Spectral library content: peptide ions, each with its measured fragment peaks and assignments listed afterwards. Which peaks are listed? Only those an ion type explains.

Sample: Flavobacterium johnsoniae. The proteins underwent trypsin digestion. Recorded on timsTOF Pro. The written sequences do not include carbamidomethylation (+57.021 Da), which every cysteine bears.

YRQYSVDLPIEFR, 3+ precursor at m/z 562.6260
322.183 = 45 y2
331.184 = 102 y5(2+)
349.671 = 77 b5(2+)
431.202 = 84 b3-NH3
448.229 = 67 b3
564.312 = 211 y4
611.296 = 48 b4
661.367 = 999 y5
680.309 = 38 b5-H2O
698.325 = 78 b5
774.448 = 128 y6
889.481 = 234 y7
912.428 = 471 b7
1025.504 = 63 b8
Estimated probability: 0.99

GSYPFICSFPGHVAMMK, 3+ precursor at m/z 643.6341
280.129 = 99 a3
358.212 = 143 int. PFI
405.177 = 164 b4
435.722 = 331 y8(2+)
480.225 = 224 y4
552.781 = 134 y10(2+)
579.290 = 96 y5
752.347 = 76 int. PFICSF
870.434 = 293 y8
1017.507 = 123 y9
1104.541 = 116 y10
1264.553 = 69 y11
1621.773 = 999 y14
Estimated probability: 0.99